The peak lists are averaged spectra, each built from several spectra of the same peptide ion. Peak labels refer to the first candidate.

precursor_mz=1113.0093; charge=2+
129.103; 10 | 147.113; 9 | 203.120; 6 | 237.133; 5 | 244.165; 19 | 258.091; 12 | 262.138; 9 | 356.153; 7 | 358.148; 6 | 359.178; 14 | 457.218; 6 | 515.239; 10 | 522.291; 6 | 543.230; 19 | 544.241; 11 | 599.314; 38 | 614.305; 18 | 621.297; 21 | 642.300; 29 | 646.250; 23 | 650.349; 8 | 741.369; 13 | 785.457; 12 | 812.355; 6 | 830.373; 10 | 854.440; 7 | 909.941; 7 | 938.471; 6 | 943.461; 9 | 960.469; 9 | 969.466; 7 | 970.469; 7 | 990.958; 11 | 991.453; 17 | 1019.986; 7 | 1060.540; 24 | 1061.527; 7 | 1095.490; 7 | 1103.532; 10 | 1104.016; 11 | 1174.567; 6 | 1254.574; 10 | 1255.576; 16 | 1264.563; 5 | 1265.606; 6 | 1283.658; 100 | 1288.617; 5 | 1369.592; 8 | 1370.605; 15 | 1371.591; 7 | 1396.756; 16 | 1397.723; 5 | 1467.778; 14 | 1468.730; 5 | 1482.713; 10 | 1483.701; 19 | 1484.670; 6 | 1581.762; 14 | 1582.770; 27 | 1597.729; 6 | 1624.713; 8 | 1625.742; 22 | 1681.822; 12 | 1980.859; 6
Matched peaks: [(1060.540, "y9+"), (359.178, "b3+"), (129.103, "y1-H2O+"), (147.113, "y1+"), (262.138, "y2+"), (650.349, "y5+"), (1061.527, "y9+ isotope"), (522.291, "y4+"), (203.120, "a2+"), (1288.617, "y11+")]
Best match: VMQMGGDFANNPNAQQFIDK (prob. 0.90)
Calculated mass: 2224.0041 Da | Bonds covered: 7 of 19 | Taxon: Escherichia coli

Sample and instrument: Sample from Escherichia coli. Which fragmentation method? HCD.